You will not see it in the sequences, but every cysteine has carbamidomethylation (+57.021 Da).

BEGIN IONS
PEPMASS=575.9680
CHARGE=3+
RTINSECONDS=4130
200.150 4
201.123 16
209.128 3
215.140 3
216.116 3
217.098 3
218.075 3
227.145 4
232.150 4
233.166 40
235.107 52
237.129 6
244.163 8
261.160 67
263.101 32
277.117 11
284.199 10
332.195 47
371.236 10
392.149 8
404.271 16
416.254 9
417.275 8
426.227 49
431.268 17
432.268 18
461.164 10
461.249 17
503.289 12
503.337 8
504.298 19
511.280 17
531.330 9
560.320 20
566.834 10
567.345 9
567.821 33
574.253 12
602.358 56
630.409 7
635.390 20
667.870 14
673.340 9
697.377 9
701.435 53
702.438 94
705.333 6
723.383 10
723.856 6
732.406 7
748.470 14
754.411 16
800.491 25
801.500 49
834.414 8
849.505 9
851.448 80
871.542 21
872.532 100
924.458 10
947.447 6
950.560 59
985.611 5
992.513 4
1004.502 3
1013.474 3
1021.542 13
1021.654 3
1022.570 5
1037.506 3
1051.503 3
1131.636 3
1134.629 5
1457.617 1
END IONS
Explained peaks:
y4	461.25
y5	560.32
y6	697.38
y7	754.41
y8	851.45
y8^2+	426.23
y10	1021.54
y10^2+	511.28
y11	1134.63
y11^2+	567.82
y13^2+	667.87
y14^2+	732.41
b2	263.10
b3	392.15
b6	705.33
y8-NH3	834.41
y14-H2O^2+	723.38
b4-H2O	461.16
b5-H2O	574.25
a2	235.11
int. LLG	284.20
Best hit: DFESLLGLPGHVQASR
Match confidence: 99%
Modifications: none
Elemental formula: C76H120N22O24
Matched intensity: 31%
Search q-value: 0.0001
Neutral mass: 1724.882 Da

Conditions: Organism of origin: Oncorhynchus mykiss. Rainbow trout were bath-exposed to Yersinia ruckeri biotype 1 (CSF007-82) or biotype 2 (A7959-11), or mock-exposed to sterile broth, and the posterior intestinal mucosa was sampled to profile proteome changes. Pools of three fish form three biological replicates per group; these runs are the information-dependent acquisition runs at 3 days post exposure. Sample details: material: posterior intestinal mucosa; treatment: mock exposure (sterile tryptic soya broth); time: 3 days post exposure; extract: FASP tryptic digest. enzyme=trypsin. The instrument was TripleTOF 5600.